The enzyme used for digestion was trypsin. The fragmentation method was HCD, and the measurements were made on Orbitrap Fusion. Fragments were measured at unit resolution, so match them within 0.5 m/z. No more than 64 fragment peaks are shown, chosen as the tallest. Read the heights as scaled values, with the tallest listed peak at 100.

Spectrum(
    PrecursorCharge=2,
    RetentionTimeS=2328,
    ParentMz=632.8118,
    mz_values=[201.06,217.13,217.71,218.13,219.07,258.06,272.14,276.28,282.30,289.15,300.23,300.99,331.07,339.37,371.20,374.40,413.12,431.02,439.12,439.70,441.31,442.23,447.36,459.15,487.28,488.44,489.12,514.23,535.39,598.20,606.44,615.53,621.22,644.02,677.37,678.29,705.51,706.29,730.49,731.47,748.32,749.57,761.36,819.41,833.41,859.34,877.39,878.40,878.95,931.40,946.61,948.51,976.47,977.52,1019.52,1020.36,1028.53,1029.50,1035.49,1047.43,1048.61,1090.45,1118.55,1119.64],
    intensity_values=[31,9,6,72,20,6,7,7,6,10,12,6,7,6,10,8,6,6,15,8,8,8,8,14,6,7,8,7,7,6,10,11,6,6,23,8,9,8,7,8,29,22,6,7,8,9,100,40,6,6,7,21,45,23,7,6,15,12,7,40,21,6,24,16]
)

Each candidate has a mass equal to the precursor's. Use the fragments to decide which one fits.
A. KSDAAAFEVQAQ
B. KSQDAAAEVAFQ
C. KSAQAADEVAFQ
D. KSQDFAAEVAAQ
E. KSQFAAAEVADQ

(D)

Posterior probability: 99%
Ions assigned:
201.06  y2-17
218.13  y2
272.14  y3-17
289.15  y3
371.20  y4-17
441.31  b4-18
442.23  b4-17
459.15  b4
606.44  b5
677.37  b6
678.29  b6 M+1
730.49  b7-18
731.47  b7-17
748.32  b7
859.34  b8-18
877.39  b8
878.40  b8 M+1
948.51  a9
976.47  b9
977.52  b9 M+1
1019.52  a10
1047.43  b10
1048.61  b10 M+1
1118.55  b11
1119.64  b11 M+1